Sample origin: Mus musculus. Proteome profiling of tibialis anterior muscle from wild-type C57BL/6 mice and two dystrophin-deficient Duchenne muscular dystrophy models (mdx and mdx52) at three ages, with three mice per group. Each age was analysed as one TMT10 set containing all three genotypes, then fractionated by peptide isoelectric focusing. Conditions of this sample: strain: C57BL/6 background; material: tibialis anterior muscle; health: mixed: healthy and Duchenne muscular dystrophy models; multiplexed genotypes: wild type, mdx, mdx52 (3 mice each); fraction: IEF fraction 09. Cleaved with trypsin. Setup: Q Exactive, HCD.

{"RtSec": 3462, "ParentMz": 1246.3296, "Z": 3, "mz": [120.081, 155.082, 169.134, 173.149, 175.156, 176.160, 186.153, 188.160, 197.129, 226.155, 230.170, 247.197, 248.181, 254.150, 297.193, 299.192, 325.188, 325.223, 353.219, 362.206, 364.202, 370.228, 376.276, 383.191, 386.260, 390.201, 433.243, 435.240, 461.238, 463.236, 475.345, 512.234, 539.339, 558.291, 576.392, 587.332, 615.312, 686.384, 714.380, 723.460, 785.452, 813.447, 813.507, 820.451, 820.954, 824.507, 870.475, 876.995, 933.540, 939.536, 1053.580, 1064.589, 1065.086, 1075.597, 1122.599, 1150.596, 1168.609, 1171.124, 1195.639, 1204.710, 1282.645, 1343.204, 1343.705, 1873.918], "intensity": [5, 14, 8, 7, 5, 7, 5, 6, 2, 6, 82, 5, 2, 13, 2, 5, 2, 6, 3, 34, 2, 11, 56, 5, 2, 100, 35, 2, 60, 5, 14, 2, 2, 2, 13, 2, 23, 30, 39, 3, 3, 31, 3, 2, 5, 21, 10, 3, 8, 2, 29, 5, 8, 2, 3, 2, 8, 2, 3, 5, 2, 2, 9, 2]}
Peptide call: (tmt)-C(cam)APGVVGPVEADIDFDIIK(tmt)NDNDTFTVK(tmt)
Probability correct: 99%
Modifications: a TMT 6/10/11-plex tag on the N-terminus, carbamidomethylation on C1, a TMT 6/10/11-plex tag on K19 and a TMT 6/10/11-plex tag on K28; Monoisotopic mass: 3735.9638 Da; Error: +0.8 ppm; Organism: Mus musculus; Neutral mass: 3735.967 Da
Ion assignments: 376.276: y_1 +K(tmt), 475.345: y_2 +V, 576.392: y_3 +T, 723.460: y_4 +F, 824.507: y_5 +T, 939.536: y_6 +D, 1053.580: y_7 +N, 1168.609: y_8 +D, 1282.645: y_9 +N, 820.451: y_10^2 +K(tmt), 876.995: y_11^2 +I, 933.540: y_12^2 +I, 1064.589: y_14^2 +FD, 390.201: b_1 +(tmt)-C(cam), 461.238: b_2 +A, 558.291: b_3 +P, 615.312: b_4 +G, 714.380: b_5 +V, 813.447: b_6 +V, 870.475: b_7 +G, 1195.639: b_10 +PVE, 1150.596: y_8-H2O, 362.206: a_1, 433.243: a_2, 686.384: a_5, 785.452: a_6, 155.082: int(PG), 169.134: int(PV-CO), 197.129: int(PV), 254.150: int(PGV), 325.188: int(APGV), 353.219: int(PGVV), 383.191: int(GPVE), 512.234: int(PVEAD), 587.332: int(K(tmt)ND), 120.081: immonium F, 230.170: tag ion, 1065.086: y_14^2+i